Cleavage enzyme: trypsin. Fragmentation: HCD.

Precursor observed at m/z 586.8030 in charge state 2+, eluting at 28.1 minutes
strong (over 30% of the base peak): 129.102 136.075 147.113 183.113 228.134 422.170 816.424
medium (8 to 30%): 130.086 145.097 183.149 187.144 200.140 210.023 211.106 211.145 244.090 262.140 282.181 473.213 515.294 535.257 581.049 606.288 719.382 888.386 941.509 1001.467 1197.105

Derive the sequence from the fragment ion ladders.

Charge 2+ and m/z 586.8030 put the neutral mass of the precursor at 1171.591 Da.

y series, reading in from the C-terminus, initial value water plus a proton (19.018):
y1 147.113: +128.095 = K
y2 262.140: +115.027 = D
y3 422.170: +160.030 = C(+57.02)
y4 535.257: +113.087 = L/I
y5 606.288: +71.031 = A
y6 719.382: +113.094 = L/I
y7 816.424: +97.042 = P
Taking the last y ion from MH+ leaves 356.17 = an unread stretch

These steps get as far as <gap 356.17>PLALC(cam)DK, leaving the gaps open. Each L may be isoleucine.

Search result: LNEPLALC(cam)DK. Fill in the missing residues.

LNE accounts for the 356.17 gap (calc. 356.170).
Peptide mass: 1171.591 Da (calculated).

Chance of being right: 0.99
Fragment ions:
| m/z | ion |
|---|---|
| 129.102 | y1-H2O |
| 130.086 | y1-NH3 |
| 147.113 | y1 |
| 183.149 | int. PL-CO |
| 200.140 | a2 |
| 211.106 | b2-NH3 |
| 211.145 | int. PL |
| 228.134 | b2 |
| 262.140 | y2 |
| 282.181 | int. PLA |
| 422.170 | y3 |
| 535.257 | y4 |
| 606.288 | y5 |
| 719.382 | y6 |
| 816.424 | y7 |